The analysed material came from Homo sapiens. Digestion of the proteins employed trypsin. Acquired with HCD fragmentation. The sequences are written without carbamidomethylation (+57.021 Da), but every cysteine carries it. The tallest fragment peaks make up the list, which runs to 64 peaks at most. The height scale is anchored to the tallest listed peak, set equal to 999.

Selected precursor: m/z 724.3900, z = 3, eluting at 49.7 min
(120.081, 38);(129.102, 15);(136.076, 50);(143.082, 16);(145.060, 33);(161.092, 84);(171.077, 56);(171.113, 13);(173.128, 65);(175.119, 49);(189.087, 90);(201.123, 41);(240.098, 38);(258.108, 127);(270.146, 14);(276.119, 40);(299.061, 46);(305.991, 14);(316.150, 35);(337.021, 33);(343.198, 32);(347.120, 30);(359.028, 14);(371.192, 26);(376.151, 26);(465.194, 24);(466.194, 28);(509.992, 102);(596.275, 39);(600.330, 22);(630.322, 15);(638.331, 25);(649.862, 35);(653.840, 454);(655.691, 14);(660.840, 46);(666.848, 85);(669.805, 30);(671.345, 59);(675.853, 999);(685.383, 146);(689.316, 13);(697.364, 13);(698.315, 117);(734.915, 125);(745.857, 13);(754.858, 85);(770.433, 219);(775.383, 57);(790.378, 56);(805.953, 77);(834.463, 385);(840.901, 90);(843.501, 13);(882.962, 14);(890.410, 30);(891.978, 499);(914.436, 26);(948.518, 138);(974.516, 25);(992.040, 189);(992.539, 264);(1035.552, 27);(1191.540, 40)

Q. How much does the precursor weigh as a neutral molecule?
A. Computed: 2170.148 Da. Method: (m/z − 1.00728) × 3.

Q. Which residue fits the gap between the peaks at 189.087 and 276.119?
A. A residue mass of 87.032, that of serine (S), matches the observed gap of 87.032.

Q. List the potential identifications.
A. TSSLDGAAVAVLSRTAPTGPGSR (confidence 0.99)

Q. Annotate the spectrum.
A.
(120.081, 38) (?);(129.102, 15) (?);(136.076, 50) (?);(143.082, 16) (int(AA));(145.060, 33) (?);(161.092, 84) (a_2);(171.077, 56) (b_2-H2O);(171.113, 13) (int(AV));(173.128, 65) (int(SL-CO));(175.119, 49) (y_1);(189.087, 90) (b_2);(201.123, 41) (int(SL));(240.098, 38) (?);(258.108, 127) (b_3-H2O);(270.146, 14) (int(TAP));(276.119, 40) (b_3);(299.061, 46) (?);(305.991, 14) (?);(316.150, 35) (int(SLD));(337.021, 33) (?);(343.198, 32) (?);(347.120, 30) (?);(359.028, 14) (?);(371.192, 26) (b_4-H2O);(376.151, 26) (?);(465.194, 24) (?);(466.194, 28) (?);(509.992, 102) (?);(596.275, 39) (?);(600.330, 22) (y_12²⁺);(630.322, 15) (?);(638.331, 25) (?);(649.862, 35) (y_13²⁺);(653.840, 454) (?);(655.691, 14) (?);(660.840, 46) (?);(666.848, 85) (?);(669.805, 30) (?);(671.345, 59) (y_7);(675.853, 999) (?);(685.383, 146) (y_14²⁺);(689.316, 13) (?);(697.364, 13) (?);(698.315, 117) (?);(734.915, 125) (y_15²⁺);(745.857, 13) (?);(754.858, 85) (?);(770.433, 219) (y_16²⁺);(775.383, 57) (?);(790.378, 56) (?);(805.953, 77) (y_17²⁺);(834.463, 385) (y_18²⁺);(840.901, 90) (?);(843.501, 13) (?);(882.962, 14) (?);(890.410, 30) (?);(891.978, 499) (y_19²⁺);(914.436, 26) (?);(948.518, 138) (y_20²⁺);(974.516, 25) (?);(992.040, 189) (y_21²⁺);(992.539, 264) (y_21²⁺+i);(1035.552, 27) (y_22²⁺);(1191.540, 40) (?)
Likely co-fragmented peptide: SGSDFTALGFSDVDHTYAQR (3+), giving b_2 145.060, b_4 347.120, y_6 775.383, y_7 890.410, y_10 1191.540